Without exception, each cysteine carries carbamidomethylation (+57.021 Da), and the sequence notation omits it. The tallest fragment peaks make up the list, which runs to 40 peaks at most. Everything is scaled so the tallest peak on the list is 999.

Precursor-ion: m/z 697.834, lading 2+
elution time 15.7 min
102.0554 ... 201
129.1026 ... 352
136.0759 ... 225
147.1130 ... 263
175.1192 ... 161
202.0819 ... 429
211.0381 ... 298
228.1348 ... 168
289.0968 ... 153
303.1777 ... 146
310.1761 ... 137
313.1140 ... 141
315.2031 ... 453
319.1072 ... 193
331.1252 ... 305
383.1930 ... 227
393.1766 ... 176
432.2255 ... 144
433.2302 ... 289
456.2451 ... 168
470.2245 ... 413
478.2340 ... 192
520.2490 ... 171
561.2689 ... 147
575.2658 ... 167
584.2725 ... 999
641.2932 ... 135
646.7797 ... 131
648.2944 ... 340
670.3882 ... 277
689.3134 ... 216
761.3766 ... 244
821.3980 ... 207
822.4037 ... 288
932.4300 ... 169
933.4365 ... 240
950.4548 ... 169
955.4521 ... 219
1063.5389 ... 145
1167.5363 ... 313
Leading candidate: LNPDGHLSEEQR, 99%
PTMs: none; Calculated mass: 1393.6586 Da; Intensity explained: 40%; Bonds covered: 9 of 11; Neutral mass: 1393.653 Da; Cleavage: one end was not made by the enzyme; Residues the ladder does not order: P3-D4, G5-H6
Marked peaks: imm(E) = 102.0554; y1 = 175.1192; b2 = 228.1348; y2 = 303.1777; y3 = 432.2255; y8++ = 478.2340; int(PDGHL) = 520.2490; y4 = 561.2689; y10-H2O++ = 575.2658; y10++ = 584.2725; y11++ = 641.2932; y5 = 648.2944; parent-NH3++ = 689.3134; y6 = 761.3766; y8 = 955.4521; y10 = 1167.5363

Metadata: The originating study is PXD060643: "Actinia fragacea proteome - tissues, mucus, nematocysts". Sample species: Actinia fragacea. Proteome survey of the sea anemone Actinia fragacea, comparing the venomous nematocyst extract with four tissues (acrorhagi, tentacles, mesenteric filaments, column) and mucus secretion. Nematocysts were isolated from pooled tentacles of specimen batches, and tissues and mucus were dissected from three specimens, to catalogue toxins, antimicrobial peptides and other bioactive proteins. Peptides were generated by digestion with trypsin. Acquisition: HCD on Q Exactive HF.